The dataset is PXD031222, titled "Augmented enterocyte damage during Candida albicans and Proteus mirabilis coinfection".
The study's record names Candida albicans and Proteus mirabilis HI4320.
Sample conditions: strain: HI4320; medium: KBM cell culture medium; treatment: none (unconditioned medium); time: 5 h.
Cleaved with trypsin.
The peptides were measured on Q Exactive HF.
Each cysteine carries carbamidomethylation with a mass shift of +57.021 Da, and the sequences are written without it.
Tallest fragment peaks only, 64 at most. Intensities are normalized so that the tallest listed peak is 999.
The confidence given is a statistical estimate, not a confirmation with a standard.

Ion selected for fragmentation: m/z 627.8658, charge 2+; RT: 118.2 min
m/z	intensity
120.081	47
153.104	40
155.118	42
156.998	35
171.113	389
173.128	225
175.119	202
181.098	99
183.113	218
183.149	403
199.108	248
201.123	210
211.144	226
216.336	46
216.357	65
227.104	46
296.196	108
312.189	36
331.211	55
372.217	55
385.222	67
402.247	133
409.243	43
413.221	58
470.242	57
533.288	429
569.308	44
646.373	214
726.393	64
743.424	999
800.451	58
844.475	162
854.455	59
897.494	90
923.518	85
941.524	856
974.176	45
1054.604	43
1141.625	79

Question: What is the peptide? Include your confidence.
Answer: ISLPTPIMAGVR - confident, 99%

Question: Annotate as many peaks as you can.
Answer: 175.119 y1, 331.211 y3, 402.247 y4, 533.288 y5, 646.373 y6, 743.424 y7, 372.217 y7^2, 844.475 y8, 941.524 y9, 1054.604 y10, 201.123 b2, 385.222 y4-NH3, 726.393 y7-NH3, 923.518 y9-H2O, 183.113 b2-H2O, 296.196 b3-H2O, 173.128 a2, 171.113 int(PT-CO), 181.098 int(PT-H2O), 183.149 int(LP-CO), 199.108 int(PT), 211.144 int(LP), 409.243 int(LPTP), 413.221 int(PIMA), 470.242 int(PIMAG)

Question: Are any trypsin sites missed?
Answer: Zero missed sites.

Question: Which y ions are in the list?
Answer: y1, y3, y4, y5, y6, y7, y8, y9 and y10.

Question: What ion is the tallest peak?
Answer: Identity of m/z 743.424: y7 - the last 7 residues (PIMAGVR), charge 1+.